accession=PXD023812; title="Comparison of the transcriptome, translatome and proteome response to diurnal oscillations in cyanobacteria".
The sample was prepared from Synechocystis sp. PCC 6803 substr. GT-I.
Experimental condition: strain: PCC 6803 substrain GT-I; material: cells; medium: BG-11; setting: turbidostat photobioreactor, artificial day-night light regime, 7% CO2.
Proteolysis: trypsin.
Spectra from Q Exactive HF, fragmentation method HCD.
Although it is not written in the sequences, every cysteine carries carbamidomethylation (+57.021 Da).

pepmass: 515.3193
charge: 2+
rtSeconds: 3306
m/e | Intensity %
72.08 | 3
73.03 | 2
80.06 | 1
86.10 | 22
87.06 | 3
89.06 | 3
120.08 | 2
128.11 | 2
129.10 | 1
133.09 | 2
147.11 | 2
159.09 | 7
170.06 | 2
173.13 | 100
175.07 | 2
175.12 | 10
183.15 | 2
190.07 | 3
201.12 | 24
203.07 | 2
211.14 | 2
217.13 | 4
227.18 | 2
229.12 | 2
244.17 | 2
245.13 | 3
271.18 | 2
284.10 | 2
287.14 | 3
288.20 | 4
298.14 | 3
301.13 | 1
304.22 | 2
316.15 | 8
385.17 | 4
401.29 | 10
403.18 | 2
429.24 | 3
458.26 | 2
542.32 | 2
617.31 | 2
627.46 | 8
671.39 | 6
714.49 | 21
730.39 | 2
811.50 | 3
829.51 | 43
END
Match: SLDSLILLR
Reliability: 99%
Competing matches: none in contention
Calculated mass: 1028.6230 Da; Share of listed intensity explained: 80%; Backbone bonds with an ion: 6 of 8; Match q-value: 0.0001; Source protein: Glucose-1-phosphate thymidylyltransferase (rfbA, Q55689); Location: 154-162; Neutral mass: 1028.624 Da
Fragment assignments: 175.12 [y1+]; 288.20 [y2+]; 401.29 [y3+]; 627.46 [y5+]; 714.49 [y6+]; 829.51 [y7+]; 201.12 [b2+]; 316.15 [b3+]; 403.18 [b4+]; 271.18 [y2-NH3+]; 811.50 [y7-H2O+]; 298.14 [b3-H2O+]; 385.17 [b4-H2O+]; 173.13 [a2+]; 175.07 [int(DS-CO)]; 203.07 [int(DS)]; 227.18 [int(LI)]; 229.12 [int(LD)]; 429.24 [int(LDSL)]; 86.10 [immonium L/I]